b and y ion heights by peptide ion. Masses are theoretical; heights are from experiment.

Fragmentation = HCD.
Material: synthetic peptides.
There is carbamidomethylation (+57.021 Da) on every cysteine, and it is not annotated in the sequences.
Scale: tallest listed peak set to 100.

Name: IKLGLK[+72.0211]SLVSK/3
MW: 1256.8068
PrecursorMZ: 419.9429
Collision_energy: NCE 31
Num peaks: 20
147.11 85 y1
234.14 84 y2
242.19 21 b2
333.21 48 y3
355.27 22 b3
363.25 6 b6++
406.77 11 b7++
412.29 11 b4
423.77 7 y7++
446.30 10 y4
452.28 4 y8++
525.38 13 b5
533.33 100 y5
572.87 54 y10++
725.49 16 b6
733.45 31 y6
812.52 25 b7
846.53 11 y7
903.55 21 y8
1016.64 11 y9

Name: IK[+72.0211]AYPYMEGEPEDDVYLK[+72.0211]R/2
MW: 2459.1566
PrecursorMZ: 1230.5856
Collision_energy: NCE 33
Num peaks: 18
175.12 13 y1
314.21 55 b2
375.24 8 y2
385.24 100 b3
488.32 8 y3
548.31 5 b4
651.38 11 y4
750.45 28 y5
865.48 21 y6
956.94 5 y15++
980.50 6 y7
1206.60 87 y9
1335.64 8 y10
1392.66 39 y11
1521.71 23 y12
1652.75 16 y13
1815.81 7 y14
1912.86 59 y15

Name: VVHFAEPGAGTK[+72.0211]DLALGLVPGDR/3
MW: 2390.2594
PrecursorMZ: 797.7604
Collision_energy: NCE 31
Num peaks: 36
175.12 44 y1
199.14 10 b2
290.15 6 y2
328.69 1 y6++
336.20 5 b3
342.18 3 b6++
347.17 1 y3
444.22 100 y4
483.27 22 b4
533.77 2 b11++
543.29 40 y5
554.31 10 b5
563.32 2 y11++
633.83 4 b12++
656.37 14 y6
683.35 69 b6
691.34 6 b13++
713.39 90 y7
747.88 12 b14++
783.40 28 b15++
826.48 47 y8
839.94 4 b16++
897.52 28 y9
908.46 8 b9
925.00 1 b18++
965.48 14 b10
1010.60 9 y10
1066.53 10 b11
1125.63 5 y11
1266.65 6 b12
1325.74 2 y12
1381.67 6 b13
1494.76 4 b14
1565.80 1 b15
1708.92 2 y17
1735.90 4 b17

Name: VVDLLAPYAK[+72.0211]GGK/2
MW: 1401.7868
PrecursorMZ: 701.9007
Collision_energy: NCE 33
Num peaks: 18
147.11 3 y1
199.14 18 b2
204.13 2 y2
261.16 8 y3
314.17 61 b3
396.72 2 y7++
427.26 13 b4
461.27 20 y4
532.31 13 y5
540.34 3 b5
611.38 1 b6
695.37 5 y6
792.43 100 y7
863.46 64 y8
976.55 26 y9
1089.63 6 y10
1204.66 20 y11
1303.73 1 y12

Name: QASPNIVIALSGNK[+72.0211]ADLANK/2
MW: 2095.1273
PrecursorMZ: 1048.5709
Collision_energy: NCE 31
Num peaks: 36
147.11 9 y1
200.10 44 b2
261.16 41 y2
287.14 40 b3
332.19 37 y3
384.19 2 b4
445.28 33 y4
498.23 12 b5
560.30 29 y5
601.82 2 y11++
611.31 27 b6
631.34 24 y6
710.38 20 b7
733.40 1 b14++
823.47 20 b8
831.46 7 y7
894.50 17 b9
905.51 8 y17++
918.50 3 b18++
945.50 9 y8
949.02 2 y18++
975.52 1 b19++
1002.52 58 y9
1007.59 8 b10
1089.55 98 y10
1094.62 4 b11
1151.64 1 b12
1202.64 61 y11
1273.67 100 y12
1386.76 81 y13
1465.80 1 b14
1485.83 66 y14
1598.91 6 y15
1712.95 3 y16
1810.01 10 y17
1897.04 4 y18

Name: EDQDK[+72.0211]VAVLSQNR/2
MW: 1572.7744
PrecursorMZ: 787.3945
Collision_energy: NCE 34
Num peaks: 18
175.12 6 y1
245.08 1 b2
289.16 4 y2
373.14 3 b3
417.22 5 y3
488.16 4 b4
504.25 31 y4
617.34 42 y5
688.28 6 b5
716.40 30 y6
722.87 1 y12++
787.44 100 y7
858.38 2 b7
886.51 50 y8
957.45 1 b8
1086.63 15 y9
1201.65 15 y10
1329.71 1 y11

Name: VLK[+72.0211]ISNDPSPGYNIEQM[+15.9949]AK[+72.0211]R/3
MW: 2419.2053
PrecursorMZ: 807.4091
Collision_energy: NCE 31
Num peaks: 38
175.12 100 y1
213.16 31 b2
297.16 9 y4++
361.19 13 y5++
364.22 1 b6++
375.24 15 y2
413.28 97 b3
421.73 3 b7++
446.27 27 y3
470.26 19 b8++
482.25 4 y7++
513.78 5 b9++
526.36 20 b4
539.27 24 y8++
590.81 1 b11++
593.31 22 y4
613.39 3 b5
620.80 2 y9++
697.84 75 y11++
721.37 24 y5
727.43 11 b6
729.37 17 b13++
785.91 14 b14++
789.88 24 y13++
842.46 26 b7
847.40 11 y14++
850.41 69 y6
939.51 4 b8
963.49 20 y7
987.98 13 b17++
1026.55 13 b9
1077.54 63 y8
1104.53 94 y18++
1180.62 2 b11
1297.62 9 y10
1394.67 28 y11
1693.79 2 y14
1699.85 6 b15

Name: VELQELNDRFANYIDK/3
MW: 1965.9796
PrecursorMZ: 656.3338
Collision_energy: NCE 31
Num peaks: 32
147.11 27 y1
229.12 100 b2
262.14 45 y2
342.20 7 b3
362.19 1 y6++
375.22 10 y3
470.26 2 b4
513.77 3 y8++
538.29 13 y4
571.29 2 y9++
599.30 1 b5
628.31 9 y10++
652.33 6 y5
658.34 1 b11++
684.85 18 y11++
715.36 1 b12++
723.37 2 y6
749.37 39 y12++
796.89 2 b13++
813.40 37 y13++
853.43 4 b14++
869.94 53 y14++
870.44 57 y7
934.46 18 y15++
1026.54 5 y8
1255.61 2 y10
1315.66 1 b11
1368.69 1 y11
1429.71 1 b12
1497.73 2 y12
1592.77 4 b13
1625.79 1 y13

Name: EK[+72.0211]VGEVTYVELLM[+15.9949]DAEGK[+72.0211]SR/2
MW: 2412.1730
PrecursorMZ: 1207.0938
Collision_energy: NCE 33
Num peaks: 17
175.12 30 y1
262.15 33 y2
330.17 100 b2
429.23 46 b3
486.26 18 b4
519.29 49 y4
615.30 14 b5
648.33 22 y5
714.37 10 b6
719.37 85 y6
834.40 31 y7
981.43 18 y8
1094.51 12 y9
1207.60 11 y10
1336.64 32 y11
1435.71 11 y12
1699.82 8 y14

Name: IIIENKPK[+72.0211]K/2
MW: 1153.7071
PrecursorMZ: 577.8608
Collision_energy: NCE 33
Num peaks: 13
147.11 13 y1
227.18 48 b2
340.26 4 b3
347.23 3 y2
408.23 3 y6++
444.28 52 y3
464.78 34 y7++
521.32 20 y8++
572.38 5 y4
686.42 20 y5
815.46 43 y6
928.55 100 y7
1041.63 11 y8

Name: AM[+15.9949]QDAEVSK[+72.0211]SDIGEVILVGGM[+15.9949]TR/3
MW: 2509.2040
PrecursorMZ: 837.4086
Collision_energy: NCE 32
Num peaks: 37
175.12 100 y1
212.10 23 y3++
219.08 26 b2
276.17 29 y2
318.66 4 y6++
347.14 12 b3
375.20 36 y7++
462.17 11 b4
480.22 77 y4
533.20 16 b5
537.24 94 y5
568.25 16 b10++
625.76 8 b11++
636.31 90 y6
662.24 23 b6
682.31 17 b12++
710.82 15 b13++
749.40 90 y7
761.31 59 b7
824.87 19 b15++
848.35 8 b8
862.48 38 y8
875.46 55 y16++
937.96 2 b17++
961.55 5 y9
987.49 3 b18++
989.51 20 y18++
1048.46 65 b9
1082.54 12 y20++
1090.59 2 y10
1147.61 26 y11
1250.52 37 b11
1363.60 9 b12
1375.72 18 y13
1462.76 14 y14
1549.67 12 b14
1648.74 4 b15

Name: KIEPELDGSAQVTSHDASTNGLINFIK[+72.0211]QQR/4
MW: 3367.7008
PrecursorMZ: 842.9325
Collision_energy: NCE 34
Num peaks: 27
175.12 35 y1
242.19 6 b2
303.18 17 y2
371.23 21 b3
372.72 5 y5++
413.22 3 b7++
431.24 38 y3
584.80 4 b11++
597.32 3 b5
631.35 100 y4
710.41 6 b6
744.44 74 y5
825.44 36 b7
854.41 16 b16++
889.93 18 b17++
891.50 45 y6
933.45 12 b18++
969.49 7 b9
983.97 7 b19++
1005.55 97 y7
1040.53 7 b10
1118.63 10 y8
1168.58 8 b11
1239.61 5 b24++
1267.65 6 b12
1369.69 4 b26++
1455.73 4 b14

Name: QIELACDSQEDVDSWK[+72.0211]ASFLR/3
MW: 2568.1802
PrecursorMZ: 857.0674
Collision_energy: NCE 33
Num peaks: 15
175.12 100 y1
242.15 30 b2
288.20 25 y2
371.19 24 b3
435.27 20 y3
484.28 15 b4
522.30 56 y4
555.31 13 b5
593.34 87 y5
793.46 80 y6
979.54 29 y7
1066.57 69 y8
1181.59 93 y9
1280.66 21 y10
1395.69 26 y11

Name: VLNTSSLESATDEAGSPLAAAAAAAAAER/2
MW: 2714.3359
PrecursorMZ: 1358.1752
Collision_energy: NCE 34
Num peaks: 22
175.12 29 y1
213.16 14 b2
327.20 7 b3
375.20 12 y3
428.25 9 b4
446.24 17 y4
517.27 21 y5
588.31 28 y6
659.35 34 y7
730.38 24 y8
801.42 24 y9
872.46 31 y10
943.50 17 y11
1153.63 100 y13
1240.66 22 y14
1297.69 51 y15
1368.72 35 y16
1497.77 27 y17
1612.79 23 y18
1713.84 31 y19
1784.88 14 y20
1871.91 24 y21